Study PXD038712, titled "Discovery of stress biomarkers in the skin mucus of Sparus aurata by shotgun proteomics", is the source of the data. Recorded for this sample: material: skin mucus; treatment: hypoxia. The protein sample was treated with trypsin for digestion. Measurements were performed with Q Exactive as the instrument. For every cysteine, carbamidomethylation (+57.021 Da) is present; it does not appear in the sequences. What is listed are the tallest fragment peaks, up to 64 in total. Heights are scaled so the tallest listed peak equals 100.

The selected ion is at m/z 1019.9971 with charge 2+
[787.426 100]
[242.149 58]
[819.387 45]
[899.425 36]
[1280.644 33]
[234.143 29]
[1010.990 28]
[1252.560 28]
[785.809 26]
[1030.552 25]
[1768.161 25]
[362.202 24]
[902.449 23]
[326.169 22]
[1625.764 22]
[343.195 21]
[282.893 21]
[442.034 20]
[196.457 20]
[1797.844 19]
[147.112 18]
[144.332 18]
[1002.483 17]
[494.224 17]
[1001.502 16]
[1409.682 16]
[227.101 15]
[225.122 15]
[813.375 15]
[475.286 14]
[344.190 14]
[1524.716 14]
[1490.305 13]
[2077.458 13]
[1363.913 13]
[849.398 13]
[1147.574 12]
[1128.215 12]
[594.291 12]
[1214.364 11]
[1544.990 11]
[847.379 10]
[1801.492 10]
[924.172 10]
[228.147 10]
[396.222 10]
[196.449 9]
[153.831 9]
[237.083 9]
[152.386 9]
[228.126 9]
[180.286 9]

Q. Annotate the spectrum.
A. y1 +K = 147.112, y2 +S = 234.143, y3 +Q = 362.202, y4 +I = 475.286, y7 +PTN = 787.426, y8 +D = 902.449, y9 +K = 1030.552, y11 +SY = 1280.644, y12 +E = 1409.682, y13 +D = 1524.716, y14 +T = 1625.764, y14²⁺ = 813.375, y16 +TA = 1797.844, y16²⁺ = 899.425, b2 +LQ = 242.149, b3 +T = 343.195, b11 = 1252.560, y3-H2O = 344.190, b2-NH3 = 225.122, b3-NH3 = 326.169, b4-H2O = 396.222, precursor-H2O²⁺ = 1010.990, internal SYKD = 494.224

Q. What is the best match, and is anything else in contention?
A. LQTATDESYKDPTNIQSK
Est. probability: 99%

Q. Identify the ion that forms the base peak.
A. m/z 787.426 represents y7, namely the last 7 residues (PTNIQSK), charge 1+.